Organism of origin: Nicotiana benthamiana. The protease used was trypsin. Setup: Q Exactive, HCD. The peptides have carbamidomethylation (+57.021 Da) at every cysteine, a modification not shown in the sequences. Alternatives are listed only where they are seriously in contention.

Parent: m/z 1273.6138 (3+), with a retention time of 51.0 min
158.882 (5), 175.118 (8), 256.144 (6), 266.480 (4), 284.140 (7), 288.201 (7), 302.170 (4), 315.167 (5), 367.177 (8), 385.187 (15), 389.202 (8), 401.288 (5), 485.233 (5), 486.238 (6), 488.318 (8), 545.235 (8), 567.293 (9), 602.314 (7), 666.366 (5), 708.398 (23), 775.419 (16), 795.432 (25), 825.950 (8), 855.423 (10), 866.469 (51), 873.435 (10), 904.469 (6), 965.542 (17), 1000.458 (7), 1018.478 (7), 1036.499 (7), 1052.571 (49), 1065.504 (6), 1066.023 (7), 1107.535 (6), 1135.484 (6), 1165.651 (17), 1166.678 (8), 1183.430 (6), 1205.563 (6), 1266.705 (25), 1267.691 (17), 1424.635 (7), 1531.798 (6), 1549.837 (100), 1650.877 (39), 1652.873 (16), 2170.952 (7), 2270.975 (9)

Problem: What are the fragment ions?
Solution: 175.118 y1+; 288.201 y2+; 401.288 y3+; 488.318 y4+; 708.398 y6+; 795.432 y7+; 866.469 y8+; 965.542 y9+; 1052.571 y10+; 1165.651 y11+; 1266.705 y12+; 1549.837 y14+; 775.419 y14++; 1650.877 y15+; 825.950 y15++; 389.202 b4+; 602.314 b7+; 873.435 b10+; 1036.499 b11+; 1424.635 b15+; 1531.798 y14-H2O+; 485.233 b6-H2O+; 855.423 b10-H2O+; 1018.478 b11-H2O+; 256.144 PW-CO internal; 284.140 PW internal; 302.170 TVT internal; 315.167 VTGG internal; 367.177 TPW-H2O internal; 385.187 TPW internal

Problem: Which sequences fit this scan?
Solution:
1) STVTGGVGDVYGEDSATEDQSITPWTLSVASGYSLLR (confidence 99%)

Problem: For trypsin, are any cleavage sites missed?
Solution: No, none.

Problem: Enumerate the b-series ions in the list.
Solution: b4, b7, b10, b11 and b15.

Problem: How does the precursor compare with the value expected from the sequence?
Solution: The deviation from the calculated m/z of 1273.6130 is +0.7 ppm.

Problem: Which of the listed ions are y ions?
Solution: y1, y2, y3, y4, y6, y7, y8, y9, y10, y11, y12, y14 and y15.